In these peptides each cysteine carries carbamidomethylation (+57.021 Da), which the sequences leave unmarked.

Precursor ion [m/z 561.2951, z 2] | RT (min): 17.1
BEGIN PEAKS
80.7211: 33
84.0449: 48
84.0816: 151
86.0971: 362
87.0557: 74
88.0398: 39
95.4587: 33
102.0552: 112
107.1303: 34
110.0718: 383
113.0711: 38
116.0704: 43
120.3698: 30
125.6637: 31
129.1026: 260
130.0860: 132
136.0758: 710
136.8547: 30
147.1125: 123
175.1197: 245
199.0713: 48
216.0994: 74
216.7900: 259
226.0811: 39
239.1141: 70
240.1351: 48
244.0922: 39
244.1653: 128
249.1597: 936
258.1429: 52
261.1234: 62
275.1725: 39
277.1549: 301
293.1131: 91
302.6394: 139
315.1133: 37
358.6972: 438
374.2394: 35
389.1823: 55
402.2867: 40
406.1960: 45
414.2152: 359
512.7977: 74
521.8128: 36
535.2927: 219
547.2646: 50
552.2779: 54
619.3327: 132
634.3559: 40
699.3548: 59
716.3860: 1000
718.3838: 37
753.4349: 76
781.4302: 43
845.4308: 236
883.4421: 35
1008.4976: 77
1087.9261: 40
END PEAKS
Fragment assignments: E-H2O immonium (84.0449) | K-NH3 immonium (84.0816) | L/I immonium (86.0971) | E immonium (102.0552) | Y immonium (136.0758) | y1+ (175.1197) | a2+ (249.1597) | b2+ (277.1549) | internal-YE (293.1131) | internal-PGC (315.1133) | y6++ (358.6972) | y3+ (402.2867) | b3+ (406.1960) | y7-H2O++ (414.2152) | p-H2O++ (552.2779) | y5+ (619.3327) | y6-NH3+ (699.3548) | y6+ (716.3860) | y7+ (845.4308) | y8+ (1008.4976)
Peptide matches:
#1 LYEPGCVKR (high)
Mods: only the fixed ones | Formula: C49H80N14O14S | Intensity explained: 64% | From protein: Proteasome subunit alpha type (EmuJ_000196100, A0A087W0U1) | Position in protein: 58-66 | Protein's organism: Echinococcus multilocularis | Residues the ladder does not order: G5-C6, V7-K8

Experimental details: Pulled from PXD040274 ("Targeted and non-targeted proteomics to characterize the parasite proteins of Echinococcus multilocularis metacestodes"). The sample was taken from Echinococcus multilocularis. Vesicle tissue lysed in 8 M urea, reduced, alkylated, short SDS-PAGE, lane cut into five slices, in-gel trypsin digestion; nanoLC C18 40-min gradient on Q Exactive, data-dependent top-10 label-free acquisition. Experimental condition: material: metacestode vesicle tissue; method: nanoLC C18, Q Exactive, data-dependent label-free. The proteins underwent trypsin digestion. Acquired with HCD fragmentation.